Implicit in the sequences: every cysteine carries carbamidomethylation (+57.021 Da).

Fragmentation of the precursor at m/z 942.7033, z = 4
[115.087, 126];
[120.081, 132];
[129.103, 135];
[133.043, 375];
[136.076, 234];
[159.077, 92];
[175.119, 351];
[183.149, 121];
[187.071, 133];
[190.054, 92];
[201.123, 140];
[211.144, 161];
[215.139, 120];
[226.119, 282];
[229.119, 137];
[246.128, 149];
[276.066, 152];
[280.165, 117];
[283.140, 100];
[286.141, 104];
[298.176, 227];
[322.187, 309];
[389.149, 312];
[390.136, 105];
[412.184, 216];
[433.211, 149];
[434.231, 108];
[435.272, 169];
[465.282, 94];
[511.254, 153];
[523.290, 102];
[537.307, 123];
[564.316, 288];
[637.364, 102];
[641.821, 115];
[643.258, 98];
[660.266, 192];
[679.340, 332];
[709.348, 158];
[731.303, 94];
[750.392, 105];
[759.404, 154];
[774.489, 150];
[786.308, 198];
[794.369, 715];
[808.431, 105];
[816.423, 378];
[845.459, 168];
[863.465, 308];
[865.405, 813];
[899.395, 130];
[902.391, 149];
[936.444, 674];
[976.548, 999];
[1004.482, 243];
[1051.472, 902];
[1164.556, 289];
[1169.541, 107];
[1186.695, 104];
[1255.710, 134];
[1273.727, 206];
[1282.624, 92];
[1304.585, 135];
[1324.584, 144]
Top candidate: SDPVIHTLLPLSPQGEVCDINGTCLDAADDELFR - almost certain
Mods: only the fixed ones; Elemental formula: C161H255N43O57S2; Calculated mass: 3766.7818 Da; Intensity explained: 75%; Backbone bonds with an ion: 16 of 33; Neutral mass: 3766.784 Da
Fragment annotation: 120.081 is imm(F), 133.043 is imm(C(cam)), 159.077 is int(GT), 175.119 is y1, 183.149 is int(LP-CO), 187.071 is int(GE), 201.123 is int(LS), 211.144 is int(LP), 215.139 is int(TL), 226.119 is int(PQ), 229.119 is int(EV), 276.066 is int(CD), 280.165 is int(PLS-H2O), 283.140 is int(PQG), 286.141 is int(GEV), 298.176 is int(PLS), 322.187 is y2, 389.149 is int(EVC), 412.184 is int(PQGE), 433.211 is y7++, 435.272 is y3, 465.282 is int(IHTL), 511.254 is int(PQGEV), 523.290 is int(PLSPQ), 537.307 is b10++, 564.316 is y4, 637.364 is b12++, 679.340 is y5, 794.369 is y6, 845.459 is b8-H2O, 863.465 is b8, 865.405 is y7, 936.444 is y8, 976.548 is b9, 1051.472 is y9, 1164.556 is y10, 1186.695 is b11, 1255.710 is b12-H2O, 1273.727 is b12, 1324.584 is y11

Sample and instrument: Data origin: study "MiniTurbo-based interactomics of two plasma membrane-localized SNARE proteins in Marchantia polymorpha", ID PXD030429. Sample from Marchantia polymorpha. Digest: trypsin. MS/MS on Q Exactive, fragmentation by HCD.